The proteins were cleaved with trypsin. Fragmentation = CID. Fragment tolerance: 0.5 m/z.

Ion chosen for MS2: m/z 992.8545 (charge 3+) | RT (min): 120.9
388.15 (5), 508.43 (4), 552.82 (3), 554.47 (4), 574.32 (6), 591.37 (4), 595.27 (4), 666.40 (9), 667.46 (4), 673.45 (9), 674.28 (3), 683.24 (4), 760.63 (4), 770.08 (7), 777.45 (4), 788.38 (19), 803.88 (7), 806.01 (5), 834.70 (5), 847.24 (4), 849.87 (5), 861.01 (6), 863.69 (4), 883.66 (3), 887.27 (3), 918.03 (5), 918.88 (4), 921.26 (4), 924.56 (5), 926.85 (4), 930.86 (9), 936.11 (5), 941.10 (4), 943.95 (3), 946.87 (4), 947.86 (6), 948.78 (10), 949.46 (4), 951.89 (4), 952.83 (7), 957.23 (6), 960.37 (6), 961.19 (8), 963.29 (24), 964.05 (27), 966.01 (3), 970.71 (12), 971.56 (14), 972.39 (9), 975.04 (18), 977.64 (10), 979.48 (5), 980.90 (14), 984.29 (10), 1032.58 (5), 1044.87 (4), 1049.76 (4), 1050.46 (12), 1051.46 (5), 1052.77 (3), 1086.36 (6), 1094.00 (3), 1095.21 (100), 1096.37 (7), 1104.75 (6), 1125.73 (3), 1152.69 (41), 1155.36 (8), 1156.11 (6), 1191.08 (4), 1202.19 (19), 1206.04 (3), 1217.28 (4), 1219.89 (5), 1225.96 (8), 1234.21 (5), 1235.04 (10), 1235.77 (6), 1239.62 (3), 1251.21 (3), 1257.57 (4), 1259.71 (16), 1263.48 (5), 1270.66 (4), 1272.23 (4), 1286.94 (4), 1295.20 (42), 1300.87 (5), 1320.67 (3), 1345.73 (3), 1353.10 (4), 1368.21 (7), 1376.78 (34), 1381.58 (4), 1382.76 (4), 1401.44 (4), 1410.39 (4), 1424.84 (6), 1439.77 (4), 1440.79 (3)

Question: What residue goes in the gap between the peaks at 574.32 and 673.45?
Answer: The distance between the peaks is 99.13, which fits the residue mass of valine (V), 99.07.

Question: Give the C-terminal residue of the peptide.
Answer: Lysine, written K.

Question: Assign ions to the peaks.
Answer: y15++ 1095.21 | y19++ 1295.20 | y16++ 1152.69 | y20++ 1376.78 | y21+++ 964.05 | y17++ 1202.19 | b7+ 788.38 | y18++ 1259.71 | b17++ 980.90 | b17-H2O++ 971.56 | b6+ 673.45 | b5+ 574.32 | y6+ 1104.75 | b3+ 388.15 | b6+ iso1 674.28

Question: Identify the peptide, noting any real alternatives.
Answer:
1. SHYADVDPENQNFLLESNLGK(tmt)K(tmt)	0.99